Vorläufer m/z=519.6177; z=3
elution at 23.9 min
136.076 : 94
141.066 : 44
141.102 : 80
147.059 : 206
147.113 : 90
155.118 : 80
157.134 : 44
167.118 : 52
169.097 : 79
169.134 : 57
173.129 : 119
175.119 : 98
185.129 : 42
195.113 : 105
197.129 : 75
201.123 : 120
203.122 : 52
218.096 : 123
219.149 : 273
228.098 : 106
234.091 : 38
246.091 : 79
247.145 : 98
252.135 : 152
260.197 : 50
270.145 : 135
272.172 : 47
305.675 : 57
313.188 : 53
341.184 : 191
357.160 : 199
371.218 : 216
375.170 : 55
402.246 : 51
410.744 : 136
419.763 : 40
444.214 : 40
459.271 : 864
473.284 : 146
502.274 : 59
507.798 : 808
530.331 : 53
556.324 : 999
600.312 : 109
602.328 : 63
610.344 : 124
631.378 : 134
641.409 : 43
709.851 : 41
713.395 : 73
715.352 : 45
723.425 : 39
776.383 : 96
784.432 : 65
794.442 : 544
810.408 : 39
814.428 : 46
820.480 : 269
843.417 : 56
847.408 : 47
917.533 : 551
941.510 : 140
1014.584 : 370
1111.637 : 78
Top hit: LSC(+71.04)APPPPIHAINR (confidence 90%)
Modified residues: propionamide on C3
Chemical formula: C69H113N21O18S
Mass error: +1.3 ppm
Bonds covered: 11 of 13
Taxon: Homo sapiens
Order not shown by the fragments: L1-S2, I12-N13
Matched peaks:
175.119,y1
402.246,y3
473.284,y4
610.344,y5
305.675,y5^2
723.425,y6
820.480,y7
410.744,y7^2
917.533,y8
459.271,y8^2
1014.584,y9
507.798,y9^2
1111.637,y10
556.324,y10^2
201.123,b2
375.170,b3
357.160,b3-18
173.129,a2
141.102,int(AP-28)
157.134,int(AI-28)
167.118,int(PP-28)
169.097,int(AP)
185.129,int(AI)
195.113,int(PP)
218.096,int(C(+71.04)A-28)
246.091,int(C(+71.04)A)

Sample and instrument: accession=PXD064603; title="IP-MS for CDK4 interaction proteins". Source species: Homo sapiens. The sample: strain: HEK-293T; material: cells; genotype: Flag empty vector; treatment: anti-Flag immunoprecipitation; time: 48 h after transfection; extract: Flag M2-agarose pull-down, SDS-PAGE. Protein digestion was performed with trypsin. Mass spectrometer Orbitrap Fusion Lumos, fragmentation HCD.